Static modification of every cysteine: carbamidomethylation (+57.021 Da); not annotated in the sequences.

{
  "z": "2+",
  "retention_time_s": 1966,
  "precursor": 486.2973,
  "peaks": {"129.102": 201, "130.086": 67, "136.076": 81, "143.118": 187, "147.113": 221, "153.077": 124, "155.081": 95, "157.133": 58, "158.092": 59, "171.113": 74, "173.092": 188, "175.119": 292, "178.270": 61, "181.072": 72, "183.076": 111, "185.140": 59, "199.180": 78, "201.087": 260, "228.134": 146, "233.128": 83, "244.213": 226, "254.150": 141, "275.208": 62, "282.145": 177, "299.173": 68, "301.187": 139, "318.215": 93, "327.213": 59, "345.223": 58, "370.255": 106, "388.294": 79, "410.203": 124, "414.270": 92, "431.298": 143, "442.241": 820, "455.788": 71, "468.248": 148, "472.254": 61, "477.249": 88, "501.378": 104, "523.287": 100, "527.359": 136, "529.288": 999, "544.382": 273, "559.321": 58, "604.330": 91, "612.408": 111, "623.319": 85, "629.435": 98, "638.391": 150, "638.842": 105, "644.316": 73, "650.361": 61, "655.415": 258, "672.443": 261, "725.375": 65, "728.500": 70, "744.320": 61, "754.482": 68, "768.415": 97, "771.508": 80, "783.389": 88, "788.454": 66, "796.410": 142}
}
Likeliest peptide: EAVQLLK(+43.01)K
P(correct): 90%
Alternatives: none found
Chemical formula: C43H78N12O13; Share of listed intensity explained: 34%; Backbone bonds with an ion: 6 of 7; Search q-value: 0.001; Species: Mus musculus; Stretches of unproven order: E1-A2
Matched peaks: 544.382 [y4] | 672.443 [y5] | 201.087 [b2] | 655.415 [y5-17] | 147.113 [y1] | 129.102 [y1-18] | 173.092 [a2] | 282.145 [b3-18] | 431.298 [y3] | 301.187 [y2-17] | 527.359 [y4-17] | 410.203 [b4-18] | 183.076 [b2-18] | 523.287 [b5-18] | 318.215 [y2] | 414.270 [y3-17] | 771.508 [y6] | 754.482 [y6-17] | 299.173 [int(AVQ)] | 130.086 [y1-17]

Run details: Material from Mus musculus was analysed. Conditions of this sample: material: kidney; time: adult; extract: 80S ribosome (monosome) proteins. Proteolysis was carried out with trypsin. MS2 spectra: HCD, acquired on Orbitrap Fusion Lumos.